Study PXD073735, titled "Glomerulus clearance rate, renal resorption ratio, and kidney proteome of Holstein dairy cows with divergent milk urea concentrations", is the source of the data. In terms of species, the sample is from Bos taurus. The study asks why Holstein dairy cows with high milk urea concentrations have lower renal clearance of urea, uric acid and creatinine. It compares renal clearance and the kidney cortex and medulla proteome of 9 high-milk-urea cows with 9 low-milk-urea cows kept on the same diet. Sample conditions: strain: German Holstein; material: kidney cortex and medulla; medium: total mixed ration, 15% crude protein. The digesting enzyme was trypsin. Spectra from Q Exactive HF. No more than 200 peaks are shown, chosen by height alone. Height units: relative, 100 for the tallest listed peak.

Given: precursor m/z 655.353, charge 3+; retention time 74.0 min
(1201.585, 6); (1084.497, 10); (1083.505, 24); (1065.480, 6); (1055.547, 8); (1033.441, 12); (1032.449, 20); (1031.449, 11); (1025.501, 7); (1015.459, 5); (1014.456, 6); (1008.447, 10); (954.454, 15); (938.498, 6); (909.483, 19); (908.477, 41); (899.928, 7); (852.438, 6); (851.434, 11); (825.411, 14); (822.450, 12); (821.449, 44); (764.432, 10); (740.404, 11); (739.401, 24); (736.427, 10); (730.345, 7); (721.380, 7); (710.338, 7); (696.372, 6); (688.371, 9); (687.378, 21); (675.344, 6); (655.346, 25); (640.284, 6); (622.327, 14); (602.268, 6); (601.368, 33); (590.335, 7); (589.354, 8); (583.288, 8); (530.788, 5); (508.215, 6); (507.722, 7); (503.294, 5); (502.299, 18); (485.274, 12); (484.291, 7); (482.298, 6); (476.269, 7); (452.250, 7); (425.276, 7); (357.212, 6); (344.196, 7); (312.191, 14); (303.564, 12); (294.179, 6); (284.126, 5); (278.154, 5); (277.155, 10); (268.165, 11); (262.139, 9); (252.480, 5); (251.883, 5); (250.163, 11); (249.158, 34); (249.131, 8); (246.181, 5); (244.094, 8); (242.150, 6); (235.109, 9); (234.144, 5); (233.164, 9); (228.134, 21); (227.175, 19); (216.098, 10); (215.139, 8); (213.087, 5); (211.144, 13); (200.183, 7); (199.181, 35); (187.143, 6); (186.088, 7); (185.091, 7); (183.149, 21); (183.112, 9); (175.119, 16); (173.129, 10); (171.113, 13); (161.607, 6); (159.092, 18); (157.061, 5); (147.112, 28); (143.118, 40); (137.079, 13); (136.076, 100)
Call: AVPLTLGQEFSGYVQQVK, probability 0.99
Modified residues: none
Elemental formula: C90H142N22O27
Calculated mass: 1963.0415 Da
Bond coverage: 11 of 17
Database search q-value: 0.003
Protein match: Fumarate hydratase, mitochondrial (FH, Q148D3)
Organism: Bos taurus
Specificity: one end was not made by the enzyme
Order taken from the database: A1-V2, L4-T5, L6-E9
Matched peaks:
- 136.08: immonium Y
- 821.45: y7
- 908.48: y8
- 143.12: a2
- 601.37: y5
- 147.11: y1
- 909.48: y8 13C
- 502.30: y4
- 312.19: internal PLT
- 137.08: immonium Y 13C
- 171.11: b2
- 822.45: y7 13C
- 485.27: y4-NH3
- 268.17: b3
- 764.43: y6
- 1055.55: y9
- 425.28: internal PLTL
- 484.29: y4-H2O
- 294.18: internal PLT-H2O
- 482.30: b5
- 938.50: y17-NH3(2+)
- 357.21: y3-NH3
- 246.18: y2